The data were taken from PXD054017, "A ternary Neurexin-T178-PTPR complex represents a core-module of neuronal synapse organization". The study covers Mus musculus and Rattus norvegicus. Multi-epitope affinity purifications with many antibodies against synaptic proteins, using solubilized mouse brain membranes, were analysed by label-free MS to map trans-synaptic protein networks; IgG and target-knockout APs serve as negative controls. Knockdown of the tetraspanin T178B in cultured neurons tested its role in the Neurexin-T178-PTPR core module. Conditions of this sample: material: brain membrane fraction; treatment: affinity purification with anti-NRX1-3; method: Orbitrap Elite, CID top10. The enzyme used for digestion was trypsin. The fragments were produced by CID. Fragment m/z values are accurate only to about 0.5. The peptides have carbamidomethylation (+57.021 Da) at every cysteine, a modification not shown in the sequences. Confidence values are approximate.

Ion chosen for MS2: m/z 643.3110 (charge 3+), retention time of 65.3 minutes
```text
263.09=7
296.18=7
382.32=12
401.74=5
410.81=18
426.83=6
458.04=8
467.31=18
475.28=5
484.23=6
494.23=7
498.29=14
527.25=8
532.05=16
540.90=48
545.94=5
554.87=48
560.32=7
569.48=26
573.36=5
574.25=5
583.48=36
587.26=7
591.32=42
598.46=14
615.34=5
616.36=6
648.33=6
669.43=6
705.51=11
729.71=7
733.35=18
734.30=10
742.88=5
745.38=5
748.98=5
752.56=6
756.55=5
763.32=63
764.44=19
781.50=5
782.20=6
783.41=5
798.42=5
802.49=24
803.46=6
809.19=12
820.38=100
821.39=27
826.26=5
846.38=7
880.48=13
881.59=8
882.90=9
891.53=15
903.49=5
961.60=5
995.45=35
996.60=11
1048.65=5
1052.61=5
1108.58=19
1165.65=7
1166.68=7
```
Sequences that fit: {"GYIHYVFDLGN(deam)GPSLM(ox)K": "very strong"}
Mods: deamidation on N11 and oxidation on M16
Molecular formula: C89H130N20O26S
Calculated monoisotopic mass: 1926.9186 Da
Explained intensity: 67%
Bonds covered: 9 of 16
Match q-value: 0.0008
Measured neutral mass: 1926.911 Da
Order not fixed by the main ion series: G1-V6, S14-M16
Ion assignments: 820.38 y8, 763.32 y7, 554.87 b9++, 591.32 y5, 583.48 b10++, 995.45 b8, 821.39 y8 13C, 764.44 y7 13C, 1108.58 b9, 733.35 b6, 467.31 y9++, 410.81 y8++, 891.53 b16++, 498.29 b8++, 598.46 y11++, 880.48 b7, 382.32 y7++, 996.60 b8 13C, 734.30 b6 13C, 882.90 b16-NH3++ or b16-H2O++, 881.59 b7 13C, 296.18 y5++, 1165.65 b10, 494.23 y4, 616.36 b5-H2O, 669.43 b12++, 648.33 y6, 745.38 y7-H2O, 573.36 y5-H2O